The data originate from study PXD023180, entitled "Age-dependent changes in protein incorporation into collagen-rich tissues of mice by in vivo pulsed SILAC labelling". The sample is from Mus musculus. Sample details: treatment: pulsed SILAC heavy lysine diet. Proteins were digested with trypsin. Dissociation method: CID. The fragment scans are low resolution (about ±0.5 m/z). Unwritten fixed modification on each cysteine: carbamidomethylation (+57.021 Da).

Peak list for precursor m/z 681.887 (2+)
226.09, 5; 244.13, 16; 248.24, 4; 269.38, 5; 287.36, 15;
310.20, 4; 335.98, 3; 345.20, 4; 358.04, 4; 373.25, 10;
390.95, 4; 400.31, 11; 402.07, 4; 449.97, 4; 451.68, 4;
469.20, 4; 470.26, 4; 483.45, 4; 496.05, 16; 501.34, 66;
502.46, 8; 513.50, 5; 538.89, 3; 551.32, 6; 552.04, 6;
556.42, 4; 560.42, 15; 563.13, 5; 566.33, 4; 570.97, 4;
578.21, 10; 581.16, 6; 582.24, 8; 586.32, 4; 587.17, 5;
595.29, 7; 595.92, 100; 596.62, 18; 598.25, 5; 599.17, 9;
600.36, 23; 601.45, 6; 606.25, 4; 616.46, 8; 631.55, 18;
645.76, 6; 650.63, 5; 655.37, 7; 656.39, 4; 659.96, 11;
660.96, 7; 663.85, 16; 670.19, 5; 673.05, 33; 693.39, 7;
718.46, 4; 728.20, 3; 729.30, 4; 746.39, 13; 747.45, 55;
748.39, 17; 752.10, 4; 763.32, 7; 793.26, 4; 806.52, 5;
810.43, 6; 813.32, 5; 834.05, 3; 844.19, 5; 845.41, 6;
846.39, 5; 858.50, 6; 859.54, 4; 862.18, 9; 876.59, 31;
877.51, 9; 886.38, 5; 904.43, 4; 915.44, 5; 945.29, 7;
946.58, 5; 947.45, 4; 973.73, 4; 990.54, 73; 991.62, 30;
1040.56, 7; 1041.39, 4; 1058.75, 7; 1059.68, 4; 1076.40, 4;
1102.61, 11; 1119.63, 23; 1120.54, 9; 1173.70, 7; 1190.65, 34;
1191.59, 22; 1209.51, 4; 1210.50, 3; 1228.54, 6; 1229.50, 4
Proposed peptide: TAAENEFVTLK[Label:13C(6)]K[Label:13C(6)]
Probability correct: 0.99
Molecular formula: C48[13C]12H99N15O20; Bonds covered: 10 of 11; Observed mass: 1361.759 Da
Fragment matches:
- 595.92: y(10)++
- 990.54: y(8)
- 501.34: y(4)
- 747.45: y(6)
- 1190.65: y(10)
- 673.05: precursor-H2O++
- 876.59: y(7)
- 991.62: y(8) iso1
- 1119.63: y(9)
- 600.36: y(5)
- 1191.59: y(10) iso1
- 631.55: y(11)++
- 748.39: y(6) iso1
- 244.13: b(3)
- 496.05: y(8)++
- 560.42: y(9)++
- 287.36: y(2)
- 400.31: y(3)
- 1102.61: y(9)-NH3
- 373.25: b(4)
- 877.51: y(7) iso1
- 599.17: b(6)-NH3
- 1120.54: y(9) iso1
- 502.46: y(4) iso1
- 763.32: b(7)
- 1173.70: y(10)-NH3
- 858.50: y(7)-H2O
- 845.41: b(8)-NH3
- 601.45: y(5) iso1
- 226.09: b(3)-H2O
- 598.25: b(6)-H2O
- 469.20: b(5)-H2O
- 1076.40: b(10)
- 345.20: a(4)